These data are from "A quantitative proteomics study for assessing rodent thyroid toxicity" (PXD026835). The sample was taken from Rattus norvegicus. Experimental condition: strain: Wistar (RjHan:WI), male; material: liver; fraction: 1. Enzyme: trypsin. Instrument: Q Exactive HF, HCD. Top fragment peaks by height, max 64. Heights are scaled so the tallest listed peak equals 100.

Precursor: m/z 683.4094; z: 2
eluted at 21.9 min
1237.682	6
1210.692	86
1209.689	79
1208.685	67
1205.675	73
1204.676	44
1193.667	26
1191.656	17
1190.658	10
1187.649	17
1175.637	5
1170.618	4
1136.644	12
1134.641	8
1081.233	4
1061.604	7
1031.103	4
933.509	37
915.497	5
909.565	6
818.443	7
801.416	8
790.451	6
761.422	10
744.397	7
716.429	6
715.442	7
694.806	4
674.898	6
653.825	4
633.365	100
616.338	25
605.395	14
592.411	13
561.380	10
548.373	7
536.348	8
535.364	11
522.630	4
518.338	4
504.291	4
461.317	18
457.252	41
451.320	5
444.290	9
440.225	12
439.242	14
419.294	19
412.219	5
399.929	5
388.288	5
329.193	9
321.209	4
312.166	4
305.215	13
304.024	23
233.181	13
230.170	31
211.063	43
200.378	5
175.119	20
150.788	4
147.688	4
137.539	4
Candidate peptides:
1) (+304.21)-RGDQGPK(+304.21), 0.99
Mods: a TMTpro tag on the N-terminus and a TMTpro tag on K7
Formula: C46[13C]14H102N14[15N]4O17
Calculated mass: 1364.8021 Da
Precursor error: +1.5 ppm
Fragment ions:
- 305.215: cleaved tag
- 451.320: y1
- 461.317: b1
- 518.338: b2
- 548.373: y2
- 605.395: y3
- 616.338: b3-17
- 633.365: b3
- 674.898: p-17^2
- 715.442: y4-18
- 716.429: y4-17
- 744.397: b4-17
- 761.422: b4
- 790.451: a5
- 801.416: b5-17
- 818.443: b5
- 915.497: b6